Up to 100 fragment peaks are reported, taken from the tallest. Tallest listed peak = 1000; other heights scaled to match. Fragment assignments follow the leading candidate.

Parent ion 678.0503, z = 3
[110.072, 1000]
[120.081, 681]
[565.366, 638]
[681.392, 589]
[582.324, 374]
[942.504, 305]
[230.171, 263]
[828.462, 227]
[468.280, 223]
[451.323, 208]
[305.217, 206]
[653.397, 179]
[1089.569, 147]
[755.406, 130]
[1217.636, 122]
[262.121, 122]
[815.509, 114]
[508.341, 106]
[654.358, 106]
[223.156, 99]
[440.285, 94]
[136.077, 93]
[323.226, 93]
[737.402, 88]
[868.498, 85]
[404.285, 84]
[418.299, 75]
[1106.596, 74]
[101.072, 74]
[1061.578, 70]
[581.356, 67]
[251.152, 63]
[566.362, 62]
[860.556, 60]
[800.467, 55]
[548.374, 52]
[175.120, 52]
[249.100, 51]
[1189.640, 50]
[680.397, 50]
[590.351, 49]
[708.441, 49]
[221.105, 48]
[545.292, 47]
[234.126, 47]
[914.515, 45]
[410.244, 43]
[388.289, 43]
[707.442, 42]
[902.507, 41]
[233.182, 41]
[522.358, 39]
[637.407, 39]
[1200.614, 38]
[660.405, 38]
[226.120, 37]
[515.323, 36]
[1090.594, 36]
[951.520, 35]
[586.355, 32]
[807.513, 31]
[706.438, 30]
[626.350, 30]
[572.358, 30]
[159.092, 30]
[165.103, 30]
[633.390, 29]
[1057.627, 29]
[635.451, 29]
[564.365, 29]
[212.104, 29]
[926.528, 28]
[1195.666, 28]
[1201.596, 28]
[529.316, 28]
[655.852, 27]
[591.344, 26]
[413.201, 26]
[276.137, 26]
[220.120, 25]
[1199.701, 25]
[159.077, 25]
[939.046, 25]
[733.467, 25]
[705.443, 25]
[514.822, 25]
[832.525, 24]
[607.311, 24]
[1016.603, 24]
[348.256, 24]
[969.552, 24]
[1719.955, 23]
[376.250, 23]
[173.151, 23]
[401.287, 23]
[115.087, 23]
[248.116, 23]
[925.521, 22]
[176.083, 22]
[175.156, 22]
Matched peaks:
immonium Q 101.072
immonium H 110.072
immonium F 120.081
immonium Y 136.077
HI-CO internal 223.156
FN-CO internal 234.126
HI internal 251.152
FN internal 262.121
FQ internal 276.137
cleaved tag 305.217
a1 440.285
y1 451.323
b1 468.280
y2 508.341
y3 565.366
b2 582.324
a3 653.397
b3 681.392
a4 800.467
y5 815.509
b4 828.462
a5 914.515
b5 942.504
a6 1061.578
b6 1089.569
a7 1189.640
b7-NH3 1200.614
b7 1217.636
Peptide: [TMTpro]-YNVFNFQHIGGK[TMTpro] [99%]
Modified residues: a TMTpro tag on the N-terminus and a TMTpro tag on K12
Calculated mass: 2031.1187 Da
Bonds covered: 10 of 11
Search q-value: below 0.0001
From protein: Metabotropic glutamate receptor 3 (Grm3, Q9QYS2)
Protein's organism: Mus musculus
Observed mass: 2031.129 Da
Order taken from the database: H8-I9

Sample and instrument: The sample was taken from Mus musculus. Proteolytic enzyme: trypsin. Acquisition was done on Orbitrap Fusion Lumos.